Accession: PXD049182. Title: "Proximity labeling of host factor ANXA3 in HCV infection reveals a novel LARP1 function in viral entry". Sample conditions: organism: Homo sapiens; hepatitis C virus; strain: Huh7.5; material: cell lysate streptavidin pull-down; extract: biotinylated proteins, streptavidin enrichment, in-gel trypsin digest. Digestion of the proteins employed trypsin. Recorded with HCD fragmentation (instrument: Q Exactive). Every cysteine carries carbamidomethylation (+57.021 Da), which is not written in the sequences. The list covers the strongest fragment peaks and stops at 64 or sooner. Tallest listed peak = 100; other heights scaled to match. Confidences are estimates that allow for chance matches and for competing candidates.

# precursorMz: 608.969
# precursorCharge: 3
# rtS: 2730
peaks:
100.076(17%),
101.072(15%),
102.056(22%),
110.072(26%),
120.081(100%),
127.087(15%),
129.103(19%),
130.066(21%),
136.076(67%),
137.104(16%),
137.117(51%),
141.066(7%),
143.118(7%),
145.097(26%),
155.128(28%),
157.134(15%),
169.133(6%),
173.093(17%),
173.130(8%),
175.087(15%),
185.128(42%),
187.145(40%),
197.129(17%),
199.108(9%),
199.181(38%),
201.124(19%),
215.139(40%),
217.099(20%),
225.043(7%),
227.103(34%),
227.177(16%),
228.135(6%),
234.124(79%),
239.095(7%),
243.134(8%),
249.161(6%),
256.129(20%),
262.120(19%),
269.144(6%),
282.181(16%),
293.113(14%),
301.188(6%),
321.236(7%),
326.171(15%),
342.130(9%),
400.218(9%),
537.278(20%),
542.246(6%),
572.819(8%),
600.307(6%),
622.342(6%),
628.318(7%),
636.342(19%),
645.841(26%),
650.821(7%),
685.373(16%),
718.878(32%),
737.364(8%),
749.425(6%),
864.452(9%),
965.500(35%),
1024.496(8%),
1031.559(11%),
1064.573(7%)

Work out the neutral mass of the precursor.
(m/z − 1.00728) × 3 = 1823.885 Da.

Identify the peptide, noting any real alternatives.
1) NFGTDPEVTDLVHNTR(+10.01) - 0.90

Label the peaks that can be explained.
120.081 imm(F), 234.124 a2, 185.128 y1, 965.500 y8, 645.841 y11(2+), 110.072 imm(H), 102.056 imm(E), 537.278 y4, 262.120 b2, 636.342 y5, 326.171 internal-PEV, 342.130 internal-DPE, 864.452 y7, 400.218 y3, 1064.573 y9, 542.246 internal-PEVTD, 269.144 y4(2+), 749.425 y6

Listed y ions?
y1, y3, y4, y5, y6, y7, y8, y9 and y11.

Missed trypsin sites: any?
None present.